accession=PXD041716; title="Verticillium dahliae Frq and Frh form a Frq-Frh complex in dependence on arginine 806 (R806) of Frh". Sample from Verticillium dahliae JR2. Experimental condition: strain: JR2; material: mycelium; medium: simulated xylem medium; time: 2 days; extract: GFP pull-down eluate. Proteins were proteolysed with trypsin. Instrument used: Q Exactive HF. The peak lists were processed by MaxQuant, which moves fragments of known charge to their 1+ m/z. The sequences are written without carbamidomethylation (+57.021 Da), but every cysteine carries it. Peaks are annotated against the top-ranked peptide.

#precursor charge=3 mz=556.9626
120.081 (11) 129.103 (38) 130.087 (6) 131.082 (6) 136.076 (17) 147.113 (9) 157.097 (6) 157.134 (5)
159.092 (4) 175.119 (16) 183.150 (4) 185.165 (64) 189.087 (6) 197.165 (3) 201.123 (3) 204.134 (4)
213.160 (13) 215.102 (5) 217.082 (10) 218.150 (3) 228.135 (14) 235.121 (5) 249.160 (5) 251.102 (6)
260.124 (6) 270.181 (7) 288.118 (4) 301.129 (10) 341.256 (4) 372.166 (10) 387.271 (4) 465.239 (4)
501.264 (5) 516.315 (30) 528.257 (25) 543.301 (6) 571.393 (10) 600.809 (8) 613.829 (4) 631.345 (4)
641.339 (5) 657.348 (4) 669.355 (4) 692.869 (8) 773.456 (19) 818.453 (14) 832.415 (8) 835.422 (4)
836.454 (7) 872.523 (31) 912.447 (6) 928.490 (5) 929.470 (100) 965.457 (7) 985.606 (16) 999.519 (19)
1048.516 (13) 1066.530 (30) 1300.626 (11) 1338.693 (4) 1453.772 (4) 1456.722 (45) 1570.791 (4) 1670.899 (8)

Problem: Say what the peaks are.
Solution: 175.12 [y1 +R], 387.27 [y3 +LV], 516.32 [y4 +E], 631.35 [y5 +N[Deamidated]], 832.42 [y7 +SN], 929.47 [y8 +P], 465.24 [y8++], 1066.53 [y9 +H], 1300.63 [y11 +AY], 1456.72 [y13 +GV], 213.16 [b2 +VI], 270.18 [b3 +G], 912.45 [y8-NH3], 1048.52 [y9-H2O], 185.17 [a2], 129.10 [int. GV-CO], 157.10 [int. GV], 228.14 [int. GVA], 235.12 [int. HP], 301.13 [int. YH], 372.17 [int. AYH], 136.08 [Y immonium]

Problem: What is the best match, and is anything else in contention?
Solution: VIGVAYHPSNN[Deamidated]ELVR (95%)

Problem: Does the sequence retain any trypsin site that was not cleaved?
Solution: Count: 0.

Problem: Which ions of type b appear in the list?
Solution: b2 and b3.

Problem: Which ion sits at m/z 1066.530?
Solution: For m/z 1066.530, the assignment is y9: the last 9 residues (HPSNNELVR), charge 1+.